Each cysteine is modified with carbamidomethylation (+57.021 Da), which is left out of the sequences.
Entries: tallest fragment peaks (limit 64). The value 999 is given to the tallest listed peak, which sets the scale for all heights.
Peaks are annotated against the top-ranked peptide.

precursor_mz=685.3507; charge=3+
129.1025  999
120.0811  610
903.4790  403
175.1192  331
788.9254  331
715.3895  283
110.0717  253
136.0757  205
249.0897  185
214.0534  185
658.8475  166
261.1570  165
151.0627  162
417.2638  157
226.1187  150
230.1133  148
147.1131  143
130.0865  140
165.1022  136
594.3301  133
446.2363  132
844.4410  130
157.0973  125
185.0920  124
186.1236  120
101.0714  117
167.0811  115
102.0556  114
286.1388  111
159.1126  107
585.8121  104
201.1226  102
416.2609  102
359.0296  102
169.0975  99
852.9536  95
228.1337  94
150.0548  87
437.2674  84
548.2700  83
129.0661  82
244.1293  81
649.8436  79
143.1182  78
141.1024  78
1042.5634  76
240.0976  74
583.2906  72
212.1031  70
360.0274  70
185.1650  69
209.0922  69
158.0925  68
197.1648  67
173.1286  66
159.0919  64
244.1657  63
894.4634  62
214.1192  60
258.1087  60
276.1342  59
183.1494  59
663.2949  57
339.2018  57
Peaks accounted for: 101.0714 -> immonium Q, 102.0556 -> immonium E, 120.0811 -> immonium F, 158.0925 -> y(1)-NH3, 175.1192 -> y(1), 185.0920 -> b(2)-CH4SO, 240.0976 -> internal GEA-H2O, 249.0897 -> b(2), 258.1087 -> internal GEA, 286.1388 -> b(3)-CH4SO, 437.2674 -> y(8)²⁺, 585.8121 -> y(11)-NH3²⁺, 594.3301 -> y(11)²⁺, 649.8436 -> y(12)-H2O²⁺, 658.8475 -> y(12)²⁺, 715.3895 -> y(13)²⁺, 788.9254 -> y(14)²⁺, 844.4410 -> y(15)-NH3²⁺, 852.9536 -> y(15)²⁺, 894.4634 -> y(16)-H2O²⁺, 903.4790 -> y(16)²⁺, 1042.5634 -> y(10)-NH3
Candidates, best first: {"TM[Oxidation]TQFLEQGEATLSVARR": "90%"}
Modified residues: oxidation on M2; Formula: C86H144N26O30S; Calculated monoisotopic mass: 2053.0262 Da

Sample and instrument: The sample under study is from Homo sapiens. Sample conditions: material: primary fibroblasts; treatment: interleukin 1-beta; extract: cytoplasmic fraction; method: Q Exactive, data-dependent, label-free. The peptides come from proteins digested with trypsin. Tandem mass spectra were obtained by HCD.